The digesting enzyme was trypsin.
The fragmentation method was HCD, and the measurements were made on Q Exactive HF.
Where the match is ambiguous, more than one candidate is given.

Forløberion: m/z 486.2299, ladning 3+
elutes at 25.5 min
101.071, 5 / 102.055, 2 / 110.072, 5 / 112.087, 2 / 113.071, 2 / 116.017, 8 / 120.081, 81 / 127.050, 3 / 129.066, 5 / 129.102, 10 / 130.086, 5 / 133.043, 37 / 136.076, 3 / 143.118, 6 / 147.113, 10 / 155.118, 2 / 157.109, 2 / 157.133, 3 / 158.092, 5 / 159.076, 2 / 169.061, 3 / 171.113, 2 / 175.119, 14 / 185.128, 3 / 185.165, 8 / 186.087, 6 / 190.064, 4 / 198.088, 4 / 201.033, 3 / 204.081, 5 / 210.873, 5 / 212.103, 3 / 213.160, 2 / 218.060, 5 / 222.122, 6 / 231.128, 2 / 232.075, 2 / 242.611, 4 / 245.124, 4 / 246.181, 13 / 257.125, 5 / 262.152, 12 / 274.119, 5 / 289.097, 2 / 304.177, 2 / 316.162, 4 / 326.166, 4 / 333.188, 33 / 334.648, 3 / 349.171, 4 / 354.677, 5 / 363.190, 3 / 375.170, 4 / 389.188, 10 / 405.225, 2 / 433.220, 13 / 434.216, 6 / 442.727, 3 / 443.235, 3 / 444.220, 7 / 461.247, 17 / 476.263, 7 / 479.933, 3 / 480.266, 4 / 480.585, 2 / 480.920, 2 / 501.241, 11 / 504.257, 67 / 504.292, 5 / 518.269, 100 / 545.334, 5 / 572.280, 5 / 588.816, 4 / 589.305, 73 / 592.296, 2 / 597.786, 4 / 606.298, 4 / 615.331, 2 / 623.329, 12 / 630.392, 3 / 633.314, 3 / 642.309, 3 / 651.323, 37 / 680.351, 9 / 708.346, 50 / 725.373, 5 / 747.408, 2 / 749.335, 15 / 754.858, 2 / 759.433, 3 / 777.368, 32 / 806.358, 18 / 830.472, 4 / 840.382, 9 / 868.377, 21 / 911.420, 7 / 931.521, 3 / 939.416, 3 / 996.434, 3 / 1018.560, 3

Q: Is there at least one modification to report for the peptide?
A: Yes, specifically carbamidomethylation on C7.

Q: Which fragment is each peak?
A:
175.12 → y1
262.15 → y2
333.19 → y3
461.25 → y4
231.13 → y4++
518.27 → y5
589.31 → y6
749.34 → y7
375.17 → y7++
806.36 → y8
304.18 → b2
433.22 → b3
504.26 → b4
651.32 → b5
326.17 → b5++
708.35 → b6
354.68 → b6++
868.38 → b7
939.42 → b8
996.43 → b9
157.11 → y1-H2O
158.09 → y1-NH3
245.12 → y2-NH3
316.16 → y3-NH3
443.24 → y4-H2O
444.22 → y4-NH3
222.12 → y4-H2O++
501.24 → y5-NH3
572.28 → y6-NH3
633.31 → b5-H2O
405.23 → a3
476.26 → a4
623.33 → a5
680.35 → a6
840.38 → a7
911.42 → a8
129.07 → int(AG)
159.08 → int(AS)
186.09 → int(GQ)
190.06 → int(GC[+57.0215]-CO)
204.08 → int(C[+57.0215]A-CO)
218.06 → int(GC[+57.0215])
232.08 → int(C[+57.0215]A)
257.13 → int(AGQ)
289.10 → int(GC[+57.0215]A)
101.07 → Q immonium
102.06 → E immonium
112.09 → R-NH3 immonium
120.08 → F immonium
133.04 → C(cam) immonium

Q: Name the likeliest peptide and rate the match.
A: RFEAFGC[+57.0215]AGQASR
Certainty: 99%

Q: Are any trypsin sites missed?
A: Count: 1. Location: after R1.

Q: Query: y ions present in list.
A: y1, y2, y3, y4, y5, y6, y7 and y8.

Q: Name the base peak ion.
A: At m/z 518.269 the ion is y5, which denotes the last 5 residues (GQASR), charge 1+.

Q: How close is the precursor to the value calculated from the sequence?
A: The error is +0.1 ppm relative to the theoretical m/z of 486.2299.